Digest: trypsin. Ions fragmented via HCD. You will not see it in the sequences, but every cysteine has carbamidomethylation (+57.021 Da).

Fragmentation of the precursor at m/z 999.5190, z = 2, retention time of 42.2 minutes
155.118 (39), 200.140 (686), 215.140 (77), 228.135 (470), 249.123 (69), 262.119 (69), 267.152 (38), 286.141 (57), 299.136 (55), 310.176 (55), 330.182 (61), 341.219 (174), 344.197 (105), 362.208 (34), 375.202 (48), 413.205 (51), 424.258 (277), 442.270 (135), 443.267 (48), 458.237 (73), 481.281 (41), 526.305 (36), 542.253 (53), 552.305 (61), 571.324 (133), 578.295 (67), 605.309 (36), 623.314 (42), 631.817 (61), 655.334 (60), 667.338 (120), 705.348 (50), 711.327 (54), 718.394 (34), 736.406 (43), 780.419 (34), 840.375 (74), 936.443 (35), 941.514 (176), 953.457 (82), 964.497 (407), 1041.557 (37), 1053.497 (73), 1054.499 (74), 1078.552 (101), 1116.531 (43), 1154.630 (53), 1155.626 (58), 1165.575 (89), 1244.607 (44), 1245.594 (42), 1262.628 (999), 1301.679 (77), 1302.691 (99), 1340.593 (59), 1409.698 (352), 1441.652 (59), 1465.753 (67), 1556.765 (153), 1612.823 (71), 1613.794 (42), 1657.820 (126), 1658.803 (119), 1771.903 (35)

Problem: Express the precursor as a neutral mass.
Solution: The expression (m/z − 1.00728) × 2 evaluates to 1997.023 Da.

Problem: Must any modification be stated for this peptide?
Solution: No modifications to list.

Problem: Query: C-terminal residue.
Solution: Lysine, written K.

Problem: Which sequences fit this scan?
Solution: NILTFFPSNPSIDEIYK
Estimated confidence: almost certain, 99%

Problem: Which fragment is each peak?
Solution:
200.14  a2
215.14  internal-LT
228.14  b2
249.12  internal-TF
299.14  internal-PSN
310.18  y2
341.22  b3
344.20  internal-LTF-H2O
362.21  internal-LTF
413.21  internal-PSID
424.26  b4-H2O
442.27  b4
552.31  y4
571.32  b5-H2O
631.82  y11²⁺
655.33  internal-PSIDEI
667.34  y5
705.35  y12²⁺
718.39  b6-H2O
736.41  b6
780.42  y6
964.50  y8
1078.55  y9
1165.58  y10
1244.61  y11-H2O
1245.59  y11-NH3
1262.63  y11
1409.70  y12
1556.77  y13
1657.82  y14

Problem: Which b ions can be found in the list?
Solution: b2, b3, b4 and b6.

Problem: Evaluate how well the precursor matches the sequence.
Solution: m/z calculated: 999.5146. Resulting error: +4.4 ppm.